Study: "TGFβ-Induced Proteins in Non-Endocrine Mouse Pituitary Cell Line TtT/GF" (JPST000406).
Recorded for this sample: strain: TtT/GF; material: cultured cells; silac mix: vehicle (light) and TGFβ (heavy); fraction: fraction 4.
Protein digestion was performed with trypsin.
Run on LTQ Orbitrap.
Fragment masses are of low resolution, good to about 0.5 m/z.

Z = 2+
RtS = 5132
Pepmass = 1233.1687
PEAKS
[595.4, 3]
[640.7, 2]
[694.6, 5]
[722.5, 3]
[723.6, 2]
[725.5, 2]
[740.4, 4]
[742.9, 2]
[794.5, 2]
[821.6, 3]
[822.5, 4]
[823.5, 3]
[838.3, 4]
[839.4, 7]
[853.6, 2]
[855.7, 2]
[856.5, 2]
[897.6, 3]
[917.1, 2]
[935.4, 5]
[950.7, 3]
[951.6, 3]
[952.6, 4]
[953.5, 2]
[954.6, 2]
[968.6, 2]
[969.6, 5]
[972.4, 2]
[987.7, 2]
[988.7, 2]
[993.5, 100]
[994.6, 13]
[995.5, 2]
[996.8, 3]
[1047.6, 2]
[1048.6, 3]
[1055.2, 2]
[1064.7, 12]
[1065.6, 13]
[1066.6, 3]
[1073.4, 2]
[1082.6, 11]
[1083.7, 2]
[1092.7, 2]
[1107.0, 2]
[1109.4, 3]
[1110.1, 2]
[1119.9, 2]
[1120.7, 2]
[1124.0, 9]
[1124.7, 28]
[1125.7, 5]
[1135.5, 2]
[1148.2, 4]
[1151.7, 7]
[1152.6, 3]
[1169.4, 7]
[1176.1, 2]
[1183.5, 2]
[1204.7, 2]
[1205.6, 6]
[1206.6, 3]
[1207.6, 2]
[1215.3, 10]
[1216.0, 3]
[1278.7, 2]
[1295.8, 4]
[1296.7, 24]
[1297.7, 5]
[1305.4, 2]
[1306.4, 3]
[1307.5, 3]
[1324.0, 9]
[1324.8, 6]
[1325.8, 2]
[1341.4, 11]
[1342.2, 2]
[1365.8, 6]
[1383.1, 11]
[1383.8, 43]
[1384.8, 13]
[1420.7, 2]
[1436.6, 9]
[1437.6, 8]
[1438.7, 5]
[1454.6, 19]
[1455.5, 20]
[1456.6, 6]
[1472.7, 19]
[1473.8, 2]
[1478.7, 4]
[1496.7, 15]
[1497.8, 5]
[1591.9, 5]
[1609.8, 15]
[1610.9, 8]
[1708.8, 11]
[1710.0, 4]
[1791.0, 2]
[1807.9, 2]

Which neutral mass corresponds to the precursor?
Using (m/z − 1.00728) × 2, the mass is 2464.323 Da.

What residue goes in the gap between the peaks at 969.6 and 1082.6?
With a residue mass of 113.1, leucine or isoleucine (L/I) matches the gap of 113.0.

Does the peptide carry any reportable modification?
Yes, the peptide bears a heavy SILAC label on K23.

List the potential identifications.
{"LNSNTQVVLLSATMPSDVLEVTK(+6)": "99%"}

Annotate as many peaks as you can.
993.5 y9, 1383.8 y13, 1124.7 y10, 1296.7 y12, 1472.7 b14, 1454.6 b14-H2O, 1496.7 y14, 1609.8 y15, 1065.6 b10-NH3, 994.6 y9+i, 1384.8 y13+i, 1064.7 b10-H2O, 1708.8 y16, 1082.6 b10, 1610.9 y15+i, 1151.7 b11-H2O, 839.4 b8-NH3, 1365.8 y13-H2O, 1297.7 y12+i, 969.6 b9, 1125.7 y10+i, 1591.9 y15-H2O, 1497.8 y14+i, 694.6 y6, 1478.7 y14-H2O, 838.3 b8-H2O, 952.6 b9-NH3, 740.4 b7-NH3, 595.4 y5, 1066.6 b10-NH3+i, 1473.8 b14+i, 856.5 b8, 953.5 b9-NH3+i, 1083.7 b10+i, 1807.9 y17, 1278.7 y12-H2O

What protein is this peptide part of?
Eukaryotic initiation factor 4A-I (Eif4a1, P60843), residues 203 to 225.

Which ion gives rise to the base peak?
m/z 993.5: y9, the last 9 residues (PSDVLEVTK), charge 1+.

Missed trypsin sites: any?
Missed sites: 0.

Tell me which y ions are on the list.
y5, y6, y9, y10, y12, y13, y14, y15, y16 and y17.